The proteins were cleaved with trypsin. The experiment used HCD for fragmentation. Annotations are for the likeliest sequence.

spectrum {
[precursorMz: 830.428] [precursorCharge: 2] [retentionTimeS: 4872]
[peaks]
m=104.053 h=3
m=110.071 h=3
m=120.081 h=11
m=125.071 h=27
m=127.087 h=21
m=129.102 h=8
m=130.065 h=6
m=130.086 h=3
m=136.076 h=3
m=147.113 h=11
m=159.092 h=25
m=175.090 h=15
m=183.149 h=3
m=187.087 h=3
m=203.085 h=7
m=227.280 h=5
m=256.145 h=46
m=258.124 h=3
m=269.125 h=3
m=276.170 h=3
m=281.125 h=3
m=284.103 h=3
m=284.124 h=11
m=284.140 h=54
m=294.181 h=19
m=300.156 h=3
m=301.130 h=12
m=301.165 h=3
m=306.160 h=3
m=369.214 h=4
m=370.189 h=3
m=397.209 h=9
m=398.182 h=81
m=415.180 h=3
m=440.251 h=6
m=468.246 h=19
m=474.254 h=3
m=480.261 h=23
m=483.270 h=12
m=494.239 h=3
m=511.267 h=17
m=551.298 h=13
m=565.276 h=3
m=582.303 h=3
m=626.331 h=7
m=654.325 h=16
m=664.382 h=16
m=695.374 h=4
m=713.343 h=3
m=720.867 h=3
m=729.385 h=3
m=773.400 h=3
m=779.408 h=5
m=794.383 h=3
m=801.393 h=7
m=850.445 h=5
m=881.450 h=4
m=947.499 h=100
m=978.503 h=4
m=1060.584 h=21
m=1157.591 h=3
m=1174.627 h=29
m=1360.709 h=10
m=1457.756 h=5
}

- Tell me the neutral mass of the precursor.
  1658.841 Da, which is the difference m/z − 1.00728 multiplied by 2.

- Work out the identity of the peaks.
  104.053 imm M; 120.081 imm F; 129.102 y1-H2O; 130.086 y1-NH3; 147.113 y1; 159.092 imm W; 175.090 a2; 203.085 b2; 256.145 int(PW-CO); 258.124 int(AW); 276.170 y2-H2O; 284.124 int(PAD); 284.140 int(PW); 294.181 y2; 300.156 int(ADL); 301.130 int(WN); 397.209 int(LPAD); 398.182 int(PWN); 415.180 int(MPW); 468.246 int(PADLA); 474.254 y8(2+); 480.261 y3; 511.267 int(PWNL); 551.298 y4; 654.325 int(PADLAW); 664.382 y5; 713.343 b6; 720.867 y12-NH3(2+); 729.385 y12(2+); 779.408 y6; 850.445 y7; 947.499 y8; 1060.584 y9; 1157.591 y10-NH3; 1174.627 y10; 1360.709 y11; 1457.756 y12

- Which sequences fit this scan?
  AMPWNLPADLAWFK
Match probability: 90%